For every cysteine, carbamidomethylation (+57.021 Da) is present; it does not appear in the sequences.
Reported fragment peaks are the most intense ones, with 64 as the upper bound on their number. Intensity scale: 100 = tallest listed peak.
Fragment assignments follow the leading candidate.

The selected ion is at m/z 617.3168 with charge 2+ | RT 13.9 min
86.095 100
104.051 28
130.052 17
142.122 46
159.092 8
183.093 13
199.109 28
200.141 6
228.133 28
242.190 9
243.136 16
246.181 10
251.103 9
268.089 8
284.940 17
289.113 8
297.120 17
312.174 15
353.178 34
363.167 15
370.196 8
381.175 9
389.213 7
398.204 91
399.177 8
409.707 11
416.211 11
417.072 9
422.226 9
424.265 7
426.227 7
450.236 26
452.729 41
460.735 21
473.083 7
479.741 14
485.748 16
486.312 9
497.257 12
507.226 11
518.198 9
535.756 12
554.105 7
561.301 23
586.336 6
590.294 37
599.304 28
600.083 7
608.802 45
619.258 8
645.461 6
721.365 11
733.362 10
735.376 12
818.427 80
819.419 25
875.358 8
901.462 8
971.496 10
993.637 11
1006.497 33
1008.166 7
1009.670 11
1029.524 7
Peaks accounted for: 86.095 Imm-L/I, 104.051 Imm-M, 200.141 a2, 228.133 b2, 398.204 b4-H2O, 409.707 y7++, 416.211 b4, 507.226 y4, 608.802 prec-NH3++, 721.365 y6, 818.427 y7, 901.462 y8-H2O, 1006.497 y9
Match: LNSTPTINSMR - 0.90
Explained intensity: 39% | Bonds covered: 4 of 10 | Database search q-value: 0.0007 | Protein match: Cilia and flagella associated protein 276 (CFAP276, F6WJY6) | Location: 47-57 | Protein's organism: Equus caballus | Observed mass: 1232.619 Da | Residues whose order the peaks leave open: L1-N2, S3-T4, T6-I7, N8-R11

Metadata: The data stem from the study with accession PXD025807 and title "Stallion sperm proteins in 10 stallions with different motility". Sample source (organism): Equus caballus. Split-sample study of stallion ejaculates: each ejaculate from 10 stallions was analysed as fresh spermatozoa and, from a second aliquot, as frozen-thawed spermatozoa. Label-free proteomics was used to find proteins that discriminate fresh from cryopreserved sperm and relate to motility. Sample details: material: spermatozoa; method: reversed-phase UHPLC, positive ESI, Q-TOF, auto MS/MS, label-free. Enzyme: trypsin. The peptide ions were fragmented by CID.